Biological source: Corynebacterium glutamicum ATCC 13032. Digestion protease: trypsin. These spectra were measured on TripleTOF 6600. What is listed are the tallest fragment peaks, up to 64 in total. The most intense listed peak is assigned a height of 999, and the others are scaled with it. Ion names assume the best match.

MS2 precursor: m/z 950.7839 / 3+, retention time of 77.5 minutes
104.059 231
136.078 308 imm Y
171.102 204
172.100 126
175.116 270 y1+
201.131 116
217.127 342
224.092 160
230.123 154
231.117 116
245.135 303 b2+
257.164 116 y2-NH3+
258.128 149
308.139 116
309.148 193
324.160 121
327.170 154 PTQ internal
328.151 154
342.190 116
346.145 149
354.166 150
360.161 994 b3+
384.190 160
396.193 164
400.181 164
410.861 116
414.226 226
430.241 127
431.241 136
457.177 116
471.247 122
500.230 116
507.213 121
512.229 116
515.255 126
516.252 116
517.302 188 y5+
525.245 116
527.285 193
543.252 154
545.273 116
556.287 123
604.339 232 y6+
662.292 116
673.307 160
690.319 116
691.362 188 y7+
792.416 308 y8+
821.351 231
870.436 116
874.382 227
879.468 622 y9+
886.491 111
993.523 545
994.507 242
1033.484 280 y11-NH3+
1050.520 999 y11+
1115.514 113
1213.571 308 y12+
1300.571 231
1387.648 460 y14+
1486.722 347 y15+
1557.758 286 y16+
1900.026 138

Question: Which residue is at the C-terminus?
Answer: Arginine (R).

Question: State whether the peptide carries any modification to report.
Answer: Negative.

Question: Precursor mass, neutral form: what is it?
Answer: 2849.330 Da [(m/z − 1.00728) × 3].

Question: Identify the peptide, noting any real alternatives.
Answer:
  MLDIPTQSEFMAVSSYGNSTSSSGVVR (firm)

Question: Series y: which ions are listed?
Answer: y1, y5, y6, y7, y8, y9, y11, y12, y14, y15 and y16.

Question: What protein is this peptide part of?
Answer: Hypoxanthine phosphoribosyltransferase (Cgl2697, Q8NM82), residues 69 to 95.

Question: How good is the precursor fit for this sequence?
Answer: A theoretical m/z of 950.7810 puts the error at +3.1 ppm.